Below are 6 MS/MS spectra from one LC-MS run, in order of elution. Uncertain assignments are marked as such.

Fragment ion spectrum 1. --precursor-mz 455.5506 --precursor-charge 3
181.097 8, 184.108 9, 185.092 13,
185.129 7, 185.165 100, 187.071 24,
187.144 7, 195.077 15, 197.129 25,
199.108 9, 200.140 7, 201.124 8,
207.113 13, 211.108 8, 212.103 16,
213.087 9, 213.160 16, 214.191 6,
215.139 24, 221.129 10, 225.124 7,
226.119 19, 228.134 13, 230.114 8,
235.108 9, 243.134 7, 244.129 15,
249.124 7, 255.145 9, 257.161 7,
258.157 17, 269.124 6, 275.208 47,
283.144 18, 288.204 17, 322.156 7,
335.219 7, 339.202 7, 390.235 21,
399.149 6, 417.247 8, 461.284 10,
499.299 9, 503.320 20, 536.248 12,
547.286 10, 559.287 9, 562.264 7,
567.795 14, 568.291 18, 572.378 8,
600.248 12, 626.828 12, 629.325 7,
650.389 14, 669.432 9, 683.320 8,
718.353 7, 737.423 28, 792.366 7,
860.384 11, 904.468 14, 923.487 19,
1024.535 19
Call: no peptide assigned
Several fragments fit a peptide of similar m/z: LVQTGESFLDKK [z=3] - 213.16 (b2); 275.21 (y2); 390.24 (y3); 503.32 (y4); 650.39 (y5); 737.42 (y6); 923.49 (y8); 1024.54 (y9)

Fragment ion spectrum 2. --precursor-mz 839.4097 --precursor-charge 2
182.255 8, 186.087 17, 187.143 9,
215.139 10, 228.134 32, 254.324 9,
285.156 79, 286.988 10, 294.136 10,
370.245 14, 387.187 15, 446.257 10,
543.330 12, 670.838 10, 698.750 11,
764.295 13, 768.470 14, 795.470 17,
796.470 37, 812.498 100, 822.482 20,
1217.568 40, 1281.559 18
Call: no peptide assigned

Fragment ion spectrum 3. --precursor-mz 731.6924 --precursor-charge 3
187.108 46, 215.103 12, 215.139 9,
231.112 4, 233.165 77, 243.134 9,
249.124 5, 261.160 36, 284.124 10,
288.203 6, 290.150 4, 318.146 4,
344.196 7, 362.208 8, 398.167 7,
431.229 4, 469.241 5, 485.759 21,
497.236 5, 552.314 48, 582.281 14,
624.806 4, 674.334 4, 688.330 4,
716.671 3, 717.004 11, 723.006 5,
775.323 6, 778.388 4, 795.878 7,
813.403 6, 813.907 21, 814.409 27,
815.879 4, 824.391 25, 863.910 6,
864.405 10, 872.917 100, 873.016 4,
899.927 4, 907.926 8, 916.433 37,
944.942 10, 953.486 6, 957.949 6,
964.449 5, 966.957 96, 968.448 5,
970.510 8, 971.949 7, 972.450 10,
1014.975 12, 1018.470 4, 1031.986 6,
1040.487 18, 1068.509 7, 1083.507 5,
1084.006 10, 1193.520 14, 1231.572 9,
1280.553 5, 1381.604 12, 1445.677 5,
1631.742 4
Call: unassigned

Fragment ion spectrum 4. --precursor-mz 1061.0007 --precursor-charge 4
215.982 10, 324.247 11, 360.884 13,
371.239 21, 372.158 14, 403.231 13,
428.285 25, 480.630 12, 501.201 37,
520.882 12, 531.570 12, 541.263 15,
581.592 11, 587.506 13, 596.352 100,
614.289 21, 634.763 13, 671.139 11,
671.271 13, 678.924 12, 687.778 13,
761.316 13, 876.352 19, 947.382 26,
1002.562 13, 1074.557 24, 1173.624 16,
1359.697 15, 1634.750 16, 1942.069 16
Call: no peptide assigned

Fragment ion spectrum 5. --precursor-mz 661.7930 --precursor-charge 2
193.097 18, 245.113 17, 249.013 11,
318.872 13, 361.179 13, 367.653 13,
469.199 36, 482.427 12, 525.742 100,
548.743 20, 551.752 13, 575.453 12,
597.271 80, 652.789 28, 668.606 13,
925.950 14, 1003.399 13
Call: not identified

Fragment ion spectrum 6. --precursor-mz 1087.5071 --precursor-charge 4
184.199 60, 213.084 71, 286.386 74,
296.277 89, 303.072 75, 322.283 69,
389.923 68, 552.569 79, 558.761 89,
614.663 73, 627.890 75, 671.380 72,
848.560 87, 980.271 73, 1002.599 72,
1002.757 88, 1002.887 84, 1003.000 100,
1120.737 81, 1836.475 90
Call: unassigned

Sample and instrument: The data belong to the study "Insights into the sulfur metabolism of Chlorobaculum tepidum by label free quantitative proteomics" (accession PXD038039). Source species: Chlorobaculum tepidum TLS. enzyme=trypsin. Method used for fragmentation: HCD.